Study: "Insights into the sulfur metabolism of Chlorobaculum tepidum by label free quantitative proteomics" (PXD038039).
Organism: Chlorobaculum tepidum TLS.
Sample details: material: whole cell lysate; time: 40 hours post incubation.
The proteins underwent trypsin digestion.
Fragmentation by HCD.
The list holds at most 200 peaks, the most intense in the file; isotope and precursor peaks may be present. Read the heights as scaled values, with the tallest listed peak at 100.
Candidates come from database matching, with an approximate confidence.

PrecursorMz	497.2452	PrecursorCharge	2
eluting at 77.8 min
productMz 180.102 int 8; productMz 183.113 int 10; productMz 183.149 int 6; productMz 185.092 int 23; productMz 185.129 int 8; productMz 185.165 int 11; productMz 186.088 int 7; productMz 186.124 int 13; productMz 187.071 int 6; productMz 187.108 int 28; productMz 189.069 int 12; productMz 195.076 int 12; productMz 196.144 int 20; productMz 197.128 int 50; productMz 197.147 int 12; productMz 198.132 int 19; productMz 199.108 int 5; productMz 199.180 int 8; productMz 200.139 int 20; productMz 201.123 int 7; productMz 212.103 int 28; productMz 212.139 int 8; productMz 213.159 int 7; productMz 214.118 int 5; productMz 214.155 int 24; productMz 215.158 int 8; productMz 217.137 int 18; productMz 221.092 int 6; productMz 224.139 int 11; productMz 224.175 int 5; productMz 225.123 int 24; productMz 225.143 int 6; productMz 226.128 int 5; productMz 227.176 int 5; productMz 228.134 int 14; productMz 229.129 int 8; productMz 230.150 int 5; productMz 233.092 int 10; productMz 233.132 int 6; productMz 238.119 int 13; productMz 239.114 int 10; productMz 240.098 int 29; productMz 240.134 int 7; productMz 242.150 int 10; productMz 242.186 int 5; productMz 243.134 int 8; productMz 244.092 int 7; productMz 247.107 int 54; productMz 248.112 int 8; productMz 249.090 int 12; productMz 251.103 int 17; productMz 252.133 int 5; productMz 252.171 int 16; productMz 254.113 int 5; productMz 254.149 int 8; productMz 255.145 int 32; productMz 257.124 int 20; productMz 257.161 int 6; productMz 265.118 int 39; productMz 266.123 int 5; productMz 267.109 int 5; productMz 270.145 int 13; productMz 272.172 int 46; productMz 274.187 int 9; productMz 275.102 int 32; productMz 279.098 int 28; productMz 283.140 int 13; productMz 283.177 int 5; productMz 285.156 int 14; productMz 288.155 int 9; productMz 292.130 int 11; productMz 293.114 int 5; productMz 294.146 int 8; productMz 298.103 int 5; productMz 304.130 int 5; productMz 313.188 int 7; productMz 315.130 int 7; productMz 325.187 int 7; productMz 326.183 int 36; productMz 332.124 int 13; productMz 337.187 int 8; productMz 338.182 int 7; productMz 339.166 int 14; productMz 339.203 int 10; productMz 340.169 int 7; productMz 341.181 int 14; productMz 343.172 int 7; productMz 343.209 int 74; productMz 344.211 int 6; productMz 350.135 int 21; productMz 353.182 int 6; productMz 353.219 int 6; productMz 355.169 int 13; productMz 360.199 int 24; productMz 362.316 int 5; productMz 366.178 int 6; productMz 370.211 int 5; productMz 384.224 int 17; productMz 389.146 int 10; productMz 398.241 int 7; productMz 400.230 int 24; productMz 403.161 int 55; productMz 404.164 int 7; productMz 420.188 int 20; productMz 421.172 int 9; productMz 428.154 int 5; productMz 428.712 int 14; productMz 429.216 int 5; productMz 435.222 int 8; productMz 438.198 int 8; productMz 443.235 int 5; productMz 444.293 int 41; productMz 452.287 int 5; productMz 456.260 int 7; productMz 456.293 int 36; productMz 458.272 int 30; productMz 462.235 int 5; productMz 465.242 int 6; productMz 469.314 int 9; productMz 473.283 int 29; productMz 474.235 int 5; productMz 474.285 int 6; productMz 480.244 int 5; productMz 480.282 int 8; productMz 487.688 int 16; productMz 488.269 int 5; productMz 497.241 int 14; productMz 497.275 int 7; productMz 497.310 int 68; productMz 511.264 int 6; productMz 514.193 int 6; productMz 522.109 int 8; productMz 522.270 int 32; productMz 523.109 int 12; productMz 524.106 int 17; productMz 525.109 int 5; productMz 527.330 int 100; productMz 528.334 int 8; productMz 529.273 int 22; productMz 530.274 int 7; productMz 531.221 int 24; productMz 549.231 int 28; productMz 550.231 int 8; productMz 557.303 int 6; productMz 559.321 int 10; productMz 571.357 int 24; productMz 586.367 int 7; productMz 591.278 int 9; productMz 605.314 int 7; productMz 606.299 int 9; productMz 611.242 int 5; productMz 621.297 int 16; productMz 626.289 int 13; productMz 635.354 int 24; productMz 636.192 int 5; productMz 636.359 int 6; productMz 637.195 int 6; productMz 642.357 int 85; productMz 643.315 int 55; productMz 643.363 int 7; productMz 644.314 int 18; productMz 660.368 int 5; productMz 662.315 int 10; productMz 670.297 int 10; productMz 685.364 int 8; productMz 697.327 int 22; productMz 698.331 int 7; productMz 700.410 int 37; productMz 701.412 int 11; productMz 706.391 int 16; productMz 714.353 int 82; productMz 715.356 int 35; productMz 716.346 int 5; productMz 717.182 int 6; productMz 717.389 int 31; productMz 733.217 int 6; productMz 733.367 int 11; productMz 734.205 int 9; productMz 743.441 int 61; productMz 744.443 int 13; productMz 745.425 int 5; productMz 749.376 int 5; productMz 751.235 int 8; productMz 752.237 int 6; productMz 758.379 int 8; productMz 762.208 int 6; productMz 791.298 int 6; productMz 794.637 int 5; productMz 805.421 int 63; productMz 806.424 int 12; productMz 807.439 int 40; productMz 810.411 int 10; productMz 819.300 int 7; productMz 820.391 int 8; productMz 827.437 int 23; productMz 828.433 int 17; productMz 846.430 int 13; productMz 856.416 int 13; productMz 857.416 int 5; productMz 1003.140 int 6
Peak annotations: 343.209 y3; 456.293 y4; 527.330 y5; 642.357 y6; 805.421 y7; 189.069 b2; 229.129 y2-NH3; 326.183 y3-NH3; 344.211 y3 M+1; 528.334 y5 M+1; 643.363 y6 M+1; 806.424 y7 M+1
Candidates:
- GMYDAIPAR	98%
Molecular formula: C43H68N12O13S; Monoisotopic mass: 992.4750 Da; Mass error: +0.9 ppm; Bond coverage: 5 of 8; From protein: uroporphyrinogen-III C-methyltransferase (CT2238, Q8KAC5); Observed mass: 992.476 Da; Order not fixed by the main ion series: G1-M2, P7-R9